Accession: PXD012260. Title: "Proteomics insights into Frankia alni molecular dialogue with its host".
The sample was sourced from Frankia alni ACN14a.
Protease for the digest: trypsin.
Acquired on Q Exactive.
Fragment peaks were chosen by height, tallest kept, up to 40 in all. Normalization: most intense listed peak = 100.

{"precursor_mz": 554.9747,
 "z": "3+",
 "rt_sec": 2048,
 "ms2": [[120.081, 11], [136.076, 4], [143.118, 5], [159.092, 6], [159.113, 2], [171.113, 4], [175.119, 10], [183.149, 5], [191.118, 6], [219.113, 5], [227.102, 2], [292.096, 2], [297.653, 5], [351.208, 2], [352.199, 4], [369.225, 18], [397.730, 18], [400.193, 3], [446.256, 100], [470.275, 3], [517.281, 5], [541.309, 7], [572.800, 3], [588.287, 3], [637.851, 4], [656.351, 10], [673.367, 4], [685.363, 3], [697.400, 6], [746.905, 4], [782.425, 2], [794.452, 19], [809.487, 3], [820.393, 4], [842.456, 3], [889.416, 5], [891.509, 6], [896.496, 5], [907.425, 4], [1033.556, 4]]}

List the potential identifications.
VAFALQHGEHATLLR
Chance of being right: 99%

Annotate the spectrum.
120.081 imm F
143.118 a2
171.113 b2
175.119 y1
517.281 y9++
572.800 y10-NH3++
637.851 y11++
673.367 y12++
746.905 y13++
782.425 y14++
896.496 y8
1033.556 y9
Probable co-eluting peptide: FAPPGVATPPR, 2+, precursor 555.31. Ions: b2 219.113, y3 369.225, y4 470.275, y5 541.309, y7 697.400, y8 794.452, y9 891.509